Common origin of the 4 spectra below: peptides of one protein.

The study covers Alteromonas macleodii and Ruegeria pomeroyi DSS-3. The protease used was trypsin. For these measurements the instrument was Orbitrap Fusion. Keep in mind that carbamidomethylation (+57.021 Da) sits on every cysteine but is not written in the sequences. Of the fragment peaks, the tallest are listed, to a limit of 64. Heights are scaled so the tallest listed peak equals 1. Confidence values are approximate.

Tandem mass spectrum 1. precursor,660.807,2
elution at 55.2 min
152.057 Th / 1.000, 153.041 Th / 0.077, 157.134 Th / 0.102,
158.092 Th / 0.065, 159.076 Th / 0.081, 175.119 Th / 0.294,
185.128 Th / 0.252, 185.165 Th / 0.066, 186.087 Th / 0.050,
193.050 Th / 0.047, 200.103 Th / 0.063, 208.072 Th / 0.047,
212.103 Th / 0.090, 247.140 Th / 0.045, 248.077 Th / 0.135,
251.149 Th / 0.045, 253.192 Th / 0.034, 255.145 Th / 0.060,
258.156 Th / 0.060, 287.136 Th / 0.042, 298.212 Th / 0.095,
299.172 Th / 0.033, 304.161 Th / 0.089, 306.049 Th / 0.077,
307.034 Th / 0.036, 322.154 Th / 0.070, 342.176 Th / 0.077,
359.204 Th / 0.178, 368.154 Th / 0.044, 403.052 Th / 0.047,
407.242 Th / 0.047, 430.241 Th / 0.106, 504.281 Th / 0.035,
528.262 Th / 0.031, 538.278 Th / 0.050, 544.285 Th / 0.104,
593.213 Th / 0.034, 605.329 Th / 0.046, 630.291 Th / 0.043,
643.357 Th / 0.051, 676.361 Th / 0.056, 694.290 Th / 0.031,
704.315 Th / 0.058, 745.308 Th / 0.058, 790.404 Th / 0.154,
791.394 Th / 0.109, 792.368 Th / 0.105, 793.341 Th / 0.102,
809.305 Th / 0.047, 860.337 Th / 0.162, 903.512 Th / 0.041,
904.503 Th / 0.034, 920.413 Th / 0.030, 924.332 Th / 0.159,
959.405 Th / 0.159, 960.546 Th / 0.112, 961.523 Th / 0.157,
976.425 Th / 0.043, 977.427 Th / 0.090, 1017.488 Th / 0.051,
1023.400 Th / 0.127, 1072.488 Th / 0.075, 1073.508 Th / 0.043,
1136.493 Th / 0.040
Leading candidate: IAIVDDEQDM(ox)R
Est. probability: 99%
Peak annotations: 175.119 = y1 | 185.128 = b2 | 860.337 = y7-CH4SO | 924.332 = y7 | 959.405 = y8-CH4SO | 1023.400 = y8 | 157.134 = a2 | 298.212 = b3 | 1072.488 = y9-CH4SO | 322.154 = y2 | 158.092 = y1-NH3 | 258.156 = y2-CH4SO | 745.308 = y6-CH4SO | 809.305 = y6 | 1136.493 = y9 | 694.290 = y5
Looks chimeric with: ASAQGINATTLDR, charge 2, m/z 659.34; its peaks: 159.076 = b2 | 504.281 = y4 | 605.329 = y5 | 676.361 = y6 | 790.404 = y7

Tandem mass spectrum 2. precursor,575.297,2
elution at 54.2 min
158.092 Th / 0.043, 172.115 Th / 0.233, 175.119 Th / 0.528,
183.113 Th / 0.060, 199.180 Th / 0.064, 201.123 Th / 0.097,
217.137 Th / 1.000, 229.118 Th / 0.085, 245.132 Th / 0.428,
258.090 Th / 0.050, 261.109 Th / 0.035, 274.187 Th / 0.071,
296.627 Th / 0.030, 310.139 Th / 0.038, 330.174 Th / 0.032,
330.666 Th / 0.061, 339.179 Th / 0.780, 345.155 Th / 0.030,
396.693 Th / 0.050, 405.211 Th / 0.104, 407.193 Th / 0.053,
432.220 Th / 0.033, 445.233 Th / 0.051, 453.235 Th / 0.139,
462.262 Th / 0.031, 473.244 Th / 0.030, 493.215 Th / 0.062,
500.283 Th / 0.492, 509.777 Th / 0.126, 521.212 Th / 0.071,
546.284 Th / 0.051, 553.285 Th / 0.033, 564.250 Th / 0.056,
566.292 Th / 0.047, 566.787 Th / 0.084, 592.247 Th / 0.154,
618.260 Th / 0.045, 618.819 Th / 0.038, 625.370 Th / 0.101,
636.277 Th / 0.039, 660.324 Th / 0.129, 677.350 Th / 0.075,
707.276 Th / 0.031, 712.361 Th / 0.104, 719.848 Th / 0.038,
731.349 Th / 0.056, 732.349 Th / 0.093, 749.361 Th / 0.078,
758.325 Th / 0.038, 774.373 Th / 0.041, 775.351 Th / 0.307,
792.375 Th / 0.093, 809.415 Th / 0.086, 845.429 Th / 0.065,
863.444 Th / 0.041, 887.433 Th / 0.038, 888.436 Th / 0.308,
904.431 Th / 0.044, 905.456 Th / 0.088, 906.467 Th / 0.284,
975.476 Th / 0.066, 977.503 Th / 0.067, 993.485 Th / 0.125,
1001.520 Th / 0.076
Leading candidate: MLIDNTMRR
Est. probability: 99%
Peak annotations: 217.137 = a2 | 339.179 = y5++ | 175.119 = y1 | 245.132 = b2 | 888.436 = y7-NH3 | 775.351 = y6-NH3 | 453.235 = y7++ | 660.324 = y5-NH3 | 509.777 = y8++ | 792.375 = y6 | 905.456 = y7 | 566.787 = p-NH3++ | 1001.520 = y8-NH3 | 677.350 = y5 | 975.476 = b8 | 330.666 = y5-NH3++ | 445.233 = y3-NH3 | 546.284 = y4-NH3 | 396.693 = y6++ | 566.292 = p-H2O++ | 158.092 = y1-NH3 | 774.373 = y6-H2O | 330.174 = y5-H2O++ | 462.262 = y3 | 473.244 = b4
Looks chimeric with: IDPDNGHAPPPDPIDR, charge 3, m/z 575.94; its peaks: 229.118 = b2 | 500.283 = y4 | 712.361 = y6 | 809.415 = y7 | 906.467 = y8 | 977.503 = y9

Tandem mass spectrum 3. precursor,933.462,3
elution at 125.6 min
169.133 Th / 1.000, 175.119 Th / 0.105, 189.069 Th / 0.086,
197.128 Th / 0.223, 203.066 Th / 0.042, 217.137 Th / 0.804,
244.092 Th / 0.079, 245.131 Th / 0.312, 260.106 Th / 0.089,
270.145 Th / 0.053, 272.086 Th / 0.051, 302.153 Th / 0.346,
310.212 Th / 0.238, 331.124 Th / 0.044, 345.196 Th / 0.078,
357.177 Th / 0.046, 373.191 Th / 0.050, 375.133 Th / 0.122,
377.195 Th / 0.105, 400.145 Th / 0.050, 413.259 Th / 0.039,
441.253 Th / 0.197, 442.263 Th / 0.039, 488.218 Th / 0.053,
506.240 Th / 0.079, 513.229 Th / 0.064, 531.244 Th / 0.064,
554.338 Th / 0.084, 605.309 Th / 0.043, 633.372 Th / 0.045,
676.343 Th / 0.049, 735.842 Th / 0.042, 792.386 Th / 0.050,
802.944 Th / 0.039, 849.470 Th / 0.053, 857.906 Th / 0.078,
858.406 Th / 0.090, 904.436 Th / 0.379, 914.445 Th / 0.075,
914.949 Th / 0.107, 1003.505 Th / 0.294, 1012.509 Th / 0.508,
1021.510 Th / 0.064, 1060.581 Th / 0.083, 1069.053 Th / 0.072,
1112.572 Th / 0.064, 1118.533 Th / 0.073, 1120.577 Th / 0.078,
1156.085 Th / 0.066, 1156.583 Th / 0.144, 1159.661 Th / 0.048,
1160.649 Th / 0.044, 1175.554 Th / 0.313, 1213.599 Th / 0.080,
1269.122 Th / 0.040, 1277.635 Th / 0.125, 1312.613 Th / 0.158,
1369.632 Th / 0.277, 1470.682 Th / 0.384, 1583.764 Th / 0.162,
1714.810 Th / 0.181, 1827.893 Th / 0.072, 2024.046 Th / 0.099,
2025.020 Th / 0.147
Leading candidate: LMGADSSLPVIMITGHGDVPMAVEAMR
Est. probability: 99%
Peak annotations: 169.133 = int PV-CO | 217.137 = a2 | 1012.509 = y19++ | 1470.682 = y14 | 904.436 = y8 | 302.153 = b3 | 1175.554 = y11 | 245.131 = b2 | 1003.505 = y9 | 1369.632 = y13 | 310.212 = int LPV | 197.128 = int PV | 441.253 = int PVIM | 1714.810 = y16 | 1583.764 = y15 | 1312.613 = y12 | 1156.583 = y22++ M+1 | 1277.635 = y25++ | 375.133 = int MGAD | 914.949 = y17++ M+1 | 377.195 = y3 | 175.119 = y1 | 858.406 = y16++ M+1 | 260.106 = int MGA | 189.069 = int MG | 554.338 = int PVIMI | 1213.599 = y23++ | 244.092 = int GAD | 506.240 = y4 | 345.196 = a4 | 857.906 = y16++ | 914.445 = y17++ | 1118.533 = y10 | 1827.893 = y17 | 1069.053 = y20++ | 1156.085 = y22++ | 1112.572 = y21++ | 488.218 = b5 | 792.386 = y15++ | 373.191 = b4 | 676.343 = y6 | 331.124 = int GADS | 605.309 = y5 | 203.066 = int DS | 735.842 = y14++ | 1269.122 = y25-NH3++

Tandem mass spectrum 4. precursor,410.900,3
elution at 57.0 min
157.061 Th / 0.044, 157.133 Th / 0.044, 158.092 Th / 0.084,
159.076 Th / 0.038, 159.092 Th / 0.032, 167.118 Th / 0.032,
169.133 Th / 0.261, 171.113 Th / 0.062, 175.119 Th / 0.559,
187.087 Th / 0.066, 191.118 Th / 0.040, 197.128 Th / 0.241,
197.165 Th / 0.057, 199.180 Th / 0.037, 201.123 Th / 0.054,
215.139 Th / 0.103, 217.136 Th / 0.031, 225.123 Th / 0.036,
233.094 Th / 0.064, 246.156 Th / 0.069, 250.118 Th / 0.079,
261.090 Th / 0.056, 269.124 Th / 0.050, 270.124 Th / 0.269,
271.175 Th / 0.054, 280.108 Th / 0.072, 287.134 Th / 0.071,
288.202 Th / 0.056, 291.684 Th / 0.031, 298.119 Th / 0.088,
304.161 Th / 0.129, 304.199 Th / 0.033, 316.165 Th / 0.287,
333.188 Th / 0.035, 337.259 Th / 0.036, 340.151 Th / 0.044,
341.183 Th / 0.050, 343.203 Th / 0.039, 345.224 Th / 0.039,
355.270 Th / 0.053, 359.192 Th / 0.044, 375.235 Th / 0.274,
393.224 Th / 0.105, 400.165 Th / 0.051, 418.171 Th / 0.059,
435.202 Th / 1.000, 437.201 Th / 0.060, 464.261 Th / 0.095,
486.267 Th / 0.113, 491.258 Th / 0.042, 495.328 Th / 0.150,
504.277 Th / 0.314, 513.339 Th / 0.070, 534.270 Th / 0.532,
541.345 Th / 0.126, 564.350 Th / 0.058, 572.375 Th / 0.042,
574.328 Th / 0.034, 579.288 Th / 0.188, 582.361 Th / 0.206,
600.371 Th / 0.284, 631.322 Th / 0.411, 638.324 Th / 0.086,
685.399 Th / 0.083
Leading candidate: KLIGTSPVMER
Est. probability: 99%
Peak annotations: 435.202 = y3 | 175.119 = y1 | 534.270 = y4 | 631.322 = y5 | 316.165 = y5++ | 600.371 = b6 | 169.133 = b3-H2O++ | 197.128 = int PV | 582.361 = b6-H2O | 495.328 = b5-H2O | 304.161 = y2 | 158.092 = y1-NH3 | 287.134 = y2-NH3 | 513.339 = b5 | 233.094 = int ME-CO | 171.113 = int IG | 418.171 = y3-NH3 | 261.090 = int ME | 355.270 = b3 | 359.192 = int IGTS | 572.375 = a6 | 159.076 = int GT | 337.259 = b3-H2O | 291.684 = b6-H2O++

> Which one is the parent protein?
C4-dicarboxylate transport transcriptional regulatory protein DctD (dctD-1, Q5LS76, Ruegeria pomeroyi).

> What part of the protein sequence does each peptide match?
IAIVDDEQDMR (7-17), LMGADSSLPVIMITGHGDVPMAVEAMR (70-96), KLIGTSPVMER (145-155), MLIDNTMRR (402-410).

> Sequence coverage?
13% (58 of 444 residues).